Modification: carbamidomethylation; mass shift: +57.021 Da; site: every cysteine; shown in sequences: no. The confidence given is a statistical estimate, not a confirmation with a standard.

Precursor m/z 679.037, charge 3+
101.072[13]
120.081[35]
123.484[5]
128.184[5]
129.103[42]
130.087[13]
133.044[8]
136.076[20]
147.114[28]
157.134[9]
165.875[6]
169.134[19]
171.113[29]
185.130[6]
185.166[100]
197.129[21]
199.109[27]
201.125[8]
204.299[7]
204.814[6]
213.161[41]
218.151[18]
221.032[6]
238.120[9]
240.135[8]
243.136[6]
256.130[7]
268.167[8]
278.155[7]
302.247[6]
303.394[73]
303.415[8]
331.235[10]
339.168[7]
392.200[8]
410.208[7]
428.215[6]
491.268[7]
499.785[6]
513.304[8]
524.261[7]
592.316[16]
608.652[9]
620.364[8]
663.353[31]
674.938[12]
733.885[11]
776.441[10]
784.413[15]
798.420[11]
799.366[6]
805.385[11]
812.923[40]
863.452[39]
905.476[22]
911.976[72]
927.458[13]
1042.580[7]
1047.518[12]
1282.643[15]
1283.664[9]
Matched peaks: 147.114 y1 +K; 218.151 y2 +A; 331.235 y3 +L; 491.268 y4 +C; 592.316 y5 +T; 663.353 y6 +A; 776.441 y7 +L; 927.458 y8 +E[+21.9819]; 1282.643 y12; 733.885 y14(2+) +AL; 784.413 y15(2+) +T; 812.923 y16(2+) +G; 863.452 y17(2+) +T; 911.976 y18(2+) +P; 213.161 b2 +IV; 129.103 y1-H2O; 130.087 y1-NH3; 201.125 y2-NH3; 185.166 a2; 157.134 int AL-CO; 169.134 int VP-CO; 171.113 int LG; 185.130 int AL; 197.129 int VP; 199.109 int PT; 238.120 int PTG-H2O; 256.130 int PTG; 428.215 int PTGTA; 133.044 imm(C(cam))
Candidates: {"IVPTGTALGNALELATCLAK with a sodium ion in place of a proton (+21.982 Da); the site is not settled": "90%"}
Organism: Drosophila melanogaster | Measured neutral mass: 2034.089 Da

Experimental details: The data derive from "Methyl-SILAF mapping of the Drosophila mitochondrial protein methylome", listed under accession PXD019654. organism=Drosophila melanogaster. The peptides result from digestion with trypsin. The experiment used HCD for fragmentation.